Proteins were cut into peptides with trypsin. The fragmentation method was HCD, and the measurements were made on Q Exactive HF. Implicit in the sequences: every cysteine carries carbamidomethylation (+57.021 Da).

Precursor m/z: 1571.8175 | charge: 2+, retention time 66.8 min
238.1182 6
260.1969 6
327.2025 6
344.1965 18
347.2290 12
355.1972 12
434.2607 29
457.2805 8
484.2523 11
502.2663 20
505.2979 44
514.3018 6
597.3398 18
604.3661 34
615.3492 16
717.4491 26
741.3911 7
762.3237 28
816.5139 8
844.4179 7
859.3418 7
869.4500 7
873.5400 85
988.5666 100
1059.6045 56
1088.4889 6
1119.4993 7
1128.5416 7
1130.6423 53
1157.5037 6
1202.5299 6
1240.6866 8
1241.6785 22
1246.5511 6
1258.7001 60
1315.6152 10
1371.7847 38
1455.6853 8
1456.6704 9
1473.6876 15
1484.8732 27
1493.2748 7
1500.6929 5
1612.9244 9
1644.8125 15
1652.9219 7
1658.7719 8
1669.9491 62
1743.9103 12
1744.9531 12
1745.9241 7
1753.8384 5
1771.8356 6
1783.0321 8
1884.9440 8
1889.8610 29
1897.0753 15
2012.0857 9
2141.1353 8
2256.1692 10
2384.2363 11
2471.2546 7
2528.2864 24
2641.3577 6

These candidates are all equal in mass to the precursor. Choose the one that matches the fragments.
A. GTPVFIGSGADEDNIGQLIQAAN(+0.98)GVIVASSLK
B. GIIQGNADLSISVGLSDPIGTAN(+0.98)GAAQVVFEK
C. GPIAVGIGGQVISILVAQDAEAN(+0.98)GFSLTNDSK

A
b and y ion matches: 33 for A, 0 for B and 0 for C.

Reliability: confident
Annotation: 238.12 (b3-H2O) | 260.20 (y2) | 327.20 (a4) | 344.20 (PVF internal) | 347.23 (y3) | 355.20 (b4) | 434.26 (y4) | 457.28 (PVFI internal) | 484.25 (b5-H2O) | 502.27 (b5) | 505.30 (y5) | 514.30 (PVFIG internal) | 597.34 (b6-H2O) | 604.37 (y6) | 615.35 (b6) | 717.45 (y7) | 741.39 (b8-H2O) | 816.51 (y8) | 869.45 (b10-H2O) | 873.54 (y9) | 988.57 (y10) | 1059.60 (y11) | 1130.64 (y12) | 1240.69 (y13-H2O) | 1241.68 (y13-NH3) | 1246.55 (b13) | 1258.70 (y13) | 1371.78 (y14) | 1455.69 (b15-H2O) | 1456.67 (b15-NH3) | 1473.69 (b15) | 1484.87 (y15) | 1612.92 (y16) | 1652.92 (y17-NH3) | 1658.77 (b17) | 1669.95 (y17) | 1753.84 (b18-H2O) | 1771.84 (b18) | 1783.03 (y18) | 1884.94 (b19) | 1897.08 (y19) | 2012.09 (y20) | 2141.14 (y21) | 2256.17 (y22) | 2384.24 (y24) | 2471.25 (y25) | 2528.29 (y26) | 2641.36 (y27)